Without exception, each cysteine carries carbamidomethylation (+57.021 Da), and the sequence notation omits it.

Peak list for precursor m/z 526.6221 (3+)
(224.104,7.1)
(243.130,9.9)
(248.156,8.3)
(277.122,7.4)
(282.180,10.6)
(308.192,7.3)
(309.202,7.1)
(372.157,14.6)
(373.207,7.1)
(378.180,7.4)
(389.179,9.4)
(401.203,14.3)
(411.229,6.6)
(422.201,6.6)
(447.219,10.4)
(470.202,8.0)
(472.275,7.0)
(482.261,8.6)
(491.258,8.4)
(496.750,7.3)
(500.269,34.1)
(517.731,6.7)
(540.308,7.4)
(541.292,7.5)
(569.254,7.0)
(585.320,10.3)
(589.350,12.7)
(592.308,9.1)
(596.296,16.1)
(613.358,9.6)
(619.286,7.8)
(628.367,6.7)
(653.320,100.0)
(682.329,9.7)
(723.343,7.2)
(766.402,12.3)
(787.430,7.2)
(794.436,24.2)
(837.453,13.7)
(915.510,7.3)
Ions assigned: 248.16 (y2), 411.23 (y3), 596.30 (y6), 653.32 (y7), 766.40 (y8), 837.45 (y9), 500.27 (b5), 613.36 (b6), 282.18 (b3-H2O), 482.26 (b5-H2O), 794.44 (b8-H2O), 472.28 (a5), 401.20 (internal-SLEA)
Rank 1: VSLEAIQALGGAGYTK
How sure: 99%
Runners-up: n/a
Mods: none
Formula: C70H116N18O23
Monoisotopic mass: 1576.8461 Da
Precursor error: -1.0 ppm
Share of listed intensity explained: 54%
Bonds covered: 8 of 15
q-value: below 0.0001
Taxon: Caulobacter vibrioides
Precursor neutral mass: 1576.844 Da
Residues the ladder does not order: V1-A5, G11-G13, T15-K16

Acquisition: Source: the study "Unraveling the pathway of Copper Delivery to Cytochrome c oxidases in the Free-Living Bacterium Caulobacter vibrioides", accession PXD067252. Sample origin: Caulobacter vibrioides NA1000. Recorded for this sample: strain: NA1000; material: whole cells. Protease: trypsin. For these measurements the instrument was timsTOF Pro.